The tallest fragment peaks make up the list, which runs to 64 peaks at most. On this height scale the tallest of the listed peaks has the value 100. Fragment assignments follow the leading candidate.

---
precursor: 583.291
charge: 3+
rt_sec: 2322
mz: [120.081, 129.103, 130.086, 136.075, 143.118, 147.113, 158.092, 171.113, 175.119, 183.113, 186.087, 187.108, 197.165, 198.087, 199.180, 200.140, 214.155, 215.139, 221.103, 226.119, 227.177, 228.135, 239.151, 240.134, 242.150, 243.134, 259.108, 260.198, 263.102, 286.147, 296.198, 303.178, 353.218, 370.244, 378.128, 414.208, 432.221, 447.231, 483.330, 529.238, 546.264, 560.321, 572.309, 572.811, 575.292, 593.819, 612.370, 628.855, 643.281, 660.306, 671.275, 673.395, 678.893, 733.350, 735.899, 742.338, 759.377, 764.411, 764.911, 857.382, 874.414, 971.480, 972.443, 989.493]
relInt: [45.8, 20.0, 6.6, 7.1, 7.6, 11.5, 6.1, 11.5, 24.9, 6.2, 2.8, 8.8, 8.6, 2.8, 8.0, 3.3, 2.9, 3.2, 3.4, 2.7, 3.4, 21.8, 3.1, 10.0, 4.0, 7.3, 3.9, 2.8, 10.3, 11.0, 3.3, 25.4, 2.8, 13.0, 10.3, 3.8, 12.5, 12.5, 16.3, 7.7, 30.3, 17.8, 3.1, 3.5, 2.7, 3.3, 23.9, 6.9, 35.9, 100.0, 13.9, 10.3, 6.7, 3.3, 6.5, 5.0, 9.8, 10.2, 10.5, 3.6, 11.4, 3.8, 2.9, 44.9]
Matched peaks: y1 +R (175.119), y2 +Q (303.178), y3 +E (432.221), y4 +N (546.264), y5 +N (660.306), y6 +V (759.377), y7 +D (874.414), b3 +KQL (370.244), b4 +L (483.330), b5 +E (612.370), b8 +FDD (989.493), y1-NH3 (158.092), y2-NH3 (286.147), y3-H2O (414.208), y4-NH3 (529.238), y5-NH3 (643.281), y7-NH3 (857.382), b2-H2O (239.151), b2-NH3 (240.134), b2-H2O++ (120.081), b3-NH3 (353.218), b8-H2O (971.480), int(LL-CO) (199.180), int(QL-CO) (214.155), int(LE-CO) (215.139), int(LL) (227.177), int(QL) (242.150), int(LE) (243.134), int(FD) (263.102), int(FDD) (378.128)
Leading candidate: KQLLEFDDVNNEQR
Reliability: confident
Matched intensity: 66%; Precursor neutral mass: 1746.851 Da; Residues whose order the peaks leave open: K1-L3, F6-D7

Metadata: For digestion, trypsin was used. The peptide ions were fragmented by HCD; the mass spectrometer was Q Exactive Plus.